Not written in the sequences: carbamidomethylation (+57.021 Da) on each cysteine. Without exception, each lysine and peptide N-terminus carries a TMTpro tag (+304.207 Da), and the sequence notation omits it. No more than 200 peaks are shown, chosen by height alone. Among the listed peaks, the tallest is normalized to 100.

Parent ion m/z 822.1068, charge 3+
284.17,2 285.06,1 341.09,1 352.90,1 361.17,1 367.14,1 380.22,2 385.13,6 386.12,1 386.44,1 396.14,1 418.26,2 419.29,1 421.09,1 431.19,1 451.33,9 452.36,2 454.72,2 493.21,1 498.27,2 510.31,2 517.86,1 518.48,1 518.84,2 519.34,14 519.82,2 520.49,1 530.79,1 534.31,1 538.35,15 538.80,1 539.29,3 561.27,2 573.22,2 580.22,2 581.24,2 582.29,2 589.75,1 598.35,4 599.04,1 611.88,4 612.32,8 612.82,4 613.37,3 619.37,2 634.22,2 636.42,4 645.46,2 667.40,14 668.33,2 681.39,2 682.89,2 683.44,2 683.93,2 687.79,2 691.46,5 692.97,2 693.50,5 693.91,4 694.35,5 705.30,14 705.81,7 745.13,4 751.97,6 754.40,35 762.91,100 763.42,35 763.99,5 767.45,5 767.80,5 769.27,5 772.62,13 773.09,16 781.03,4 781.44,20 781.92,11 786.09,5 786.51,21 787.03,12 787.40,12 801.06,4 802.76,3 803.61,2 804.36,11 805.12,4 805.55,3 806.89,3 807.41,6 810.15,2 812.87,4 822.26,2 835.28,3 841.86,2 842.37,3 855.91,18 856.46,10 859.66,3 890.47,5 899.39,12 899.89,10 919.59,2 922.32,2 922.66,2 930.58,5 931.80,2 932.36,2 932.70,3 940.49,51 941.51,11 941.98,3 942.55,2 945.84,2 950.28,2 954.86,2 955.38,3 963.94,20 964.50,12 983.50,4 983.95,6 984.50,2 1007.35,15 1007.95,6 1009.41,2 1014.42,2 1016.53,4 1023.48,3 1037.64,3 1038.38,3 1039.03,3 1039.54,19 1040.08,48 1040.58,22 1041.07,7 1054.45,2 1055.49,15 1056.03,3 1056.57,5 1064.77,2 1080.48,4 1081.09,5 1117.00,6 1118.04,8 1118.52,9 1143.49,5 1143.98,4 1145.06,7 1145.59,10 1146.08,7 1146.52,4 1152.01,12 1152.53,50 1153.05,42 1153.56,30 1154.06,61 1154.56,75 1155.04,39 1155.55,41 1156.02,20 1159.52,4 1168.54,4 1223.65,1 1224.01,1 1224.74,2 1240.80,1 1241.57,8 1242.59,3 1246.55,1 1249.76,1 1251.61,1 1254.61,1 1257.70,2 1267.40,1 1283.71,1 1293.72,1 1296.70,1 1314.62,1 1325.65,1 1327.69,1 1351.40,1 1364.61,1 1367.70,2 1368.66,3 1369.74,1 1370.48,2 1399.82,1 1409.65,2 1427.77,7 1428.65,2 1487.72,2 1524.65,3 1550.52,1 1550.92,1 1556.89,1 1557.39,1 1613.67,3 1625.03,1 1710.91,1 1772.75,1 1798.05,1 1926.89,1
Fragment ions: 451.33 [y1 +K] | 538.35 [y2 +S] | 667.40 [y3 +E] | 754.40 [y4 +S] | 940.49 [y5 +W] | 1055.49 [y6 +D] | 1241.57 [y7 +W] | 1427.77 [y8 +W] | 1613.67 [y10 +GE] | 807.41 [y10(2+)] | 1023.48 [y11(2+) +K] | 1037.64 [b4] | 1524.65 [b7 +WWD] | 762.91 [b7(2+)] | 855.91 [b8(2+) +W] | 899.39 [b9(2+) +S] | 963.94 [b10(2+) +E] | 1007.35 [b11(2+) +S] | 519.34 [b4(2+) or y6-18(2+)] | 612.32 [b5(2+) or y7-18(2+)] | 705.30 [b6(2+) or y8-18(2+)] | 452.36 [y1 iso1] | 668.33 [y3 iso1] | 941.51 [y5 iso1] | 1242.59 [y7 iso1] | 1428.65 [y8 iso1]
Best hit: NKGEWWDWSESK, very strong, 99%
Calculated monoisotopic mass: 2463.3004 Da; Share of listed intensity explained: 27%; Backbone bonds with an ion: 10 of 11; From protein: Cytoplasmic protein (KY5_3171, A0A291Q921); Location: 156-167

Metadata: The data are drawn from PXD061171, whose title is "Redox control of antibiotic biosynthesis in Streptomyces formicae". Species sampled: Streptomyces formicae. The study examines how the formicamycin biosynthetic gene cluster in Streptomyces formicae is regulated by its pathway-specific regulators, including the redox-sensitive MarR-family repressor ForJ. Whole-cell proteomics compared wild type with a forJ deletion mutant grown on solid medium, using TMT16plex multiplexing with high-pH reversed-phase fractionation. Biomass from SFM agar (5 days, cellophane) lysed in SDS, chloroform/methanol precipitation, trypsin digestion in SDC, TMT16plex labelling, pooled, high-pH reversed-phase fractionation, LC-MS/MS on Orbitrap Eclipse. The sample: material: whole-cell biomass; medium: SFM agar; time: 5 days growth. Enzymatic digestion was performed using trypsin. The instrument in this experiment was Orbitrap Eclipse; ions were fragmented by CID. Fragment m/z values are accurate only to about 0.5.